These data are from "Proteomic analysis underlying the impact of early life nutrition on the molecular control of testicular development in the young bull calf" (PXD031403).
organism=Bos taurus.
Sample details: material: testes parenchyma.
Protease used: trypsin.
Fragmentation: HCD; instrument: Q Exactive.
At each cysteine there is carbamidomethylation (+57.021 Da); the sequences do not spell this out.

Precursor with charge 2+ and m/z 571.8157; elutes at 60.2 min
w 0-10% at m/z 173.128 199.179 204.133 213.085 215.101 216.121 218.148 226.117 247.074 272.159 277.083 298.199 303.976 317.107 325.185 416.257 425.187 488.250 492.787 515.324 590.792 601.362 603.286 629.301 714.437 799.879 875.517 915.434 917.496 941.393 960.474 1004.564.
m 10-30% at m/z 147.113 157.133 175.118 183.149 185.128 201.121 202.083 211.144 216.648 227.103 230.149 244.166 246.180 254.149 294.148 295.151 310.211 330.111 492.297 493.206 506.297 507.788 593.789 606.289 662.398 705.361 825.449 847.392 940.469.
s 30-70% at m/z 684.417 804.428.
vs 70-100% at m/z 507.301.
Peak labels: 147.113 (y1 +K), 204.133 (y2 +G), 493.206 (y4 +CQ[+0.9840]), 606.289 (y5 +I), 705.361 (y6 +V), 804.428 (y7 +V), 917.496 (y8 +L), 507.788 (y9^2 +P), 226.117 (b3 +GAP)
Likeliest peptide: GAPLVVICQ[+0.9840]GK [almost certain]
Chemical formula: C50H87N13O15S
Calculated monoisotopic mass: 1141.6165 Da
Error: +0.3 ppm
Explained intensity: 18%
Backbone bonds with an ion: 8 of 10
From protein: DPYSL3 protein (DPYSL3, A7MBI5)
Measured neutral mass: 1141.617 Da
Residues whose order the peaks leave open: G1-A2, C8-Q9